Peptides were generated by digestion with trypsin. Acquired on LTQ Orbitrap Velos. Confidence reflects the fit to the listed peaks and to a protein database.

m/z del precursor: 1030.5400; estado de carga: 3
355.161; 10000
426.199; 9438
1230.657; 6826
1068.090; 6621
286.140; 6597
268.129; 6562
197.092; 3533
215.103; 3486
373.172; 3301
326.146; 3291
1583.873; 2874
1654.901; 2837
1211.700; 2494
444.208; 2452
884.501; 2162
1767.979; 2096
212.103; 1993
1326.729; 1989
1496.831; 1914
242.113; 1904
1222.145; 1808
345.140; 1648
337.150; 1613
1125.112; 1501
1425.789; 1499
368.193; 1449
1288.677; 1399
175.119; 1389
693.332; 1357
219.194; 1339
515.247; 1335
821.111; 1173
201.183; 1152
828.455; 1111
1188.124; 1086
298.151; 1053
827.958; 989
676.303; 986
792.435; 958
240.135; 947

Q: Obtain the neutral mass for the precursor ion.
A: It comes to 3088.598 Da, via (m/z − 1.00728) × 3.

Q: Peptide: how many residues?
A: The peptide has 27 residues.

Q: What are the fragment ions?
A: 175.12 y1, 197.09 b2-H2O, 212.10 int PN, 215.10 b2, 268.13 b3-H2O, 286.14 b3, 326.15 int PNN, 345.14 int SAAD, 355.16 b4-H2O, 368.19 int PGNV, 373.17 b4, 426.20 b5-H2O, 444.21 b5, 515.25 b6, 792.44 y11++, 827.96 y12++, 828.46 y12++ isotope, 884.50 y13++, 1068.09 y17++, 1125.11 y18++, 1211.70 y7, 1222.15 y20-NH3++, 1230.66 y20++, 1326.73 y8, 1425.79 y9, 1496.83 y10, 1583.87 y11, 1654.90 y12, 1767.98 y13

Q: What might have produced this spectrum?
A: (ac)-ATASAADPNNPGNVLASAVDTEINK(itraq8)FR
Confidence in the match: strong

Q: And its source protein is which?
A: Prefoldin subunit 6 (PTTT1_LOCUS3490, A0A8J9RZN3), residues 2 to 28.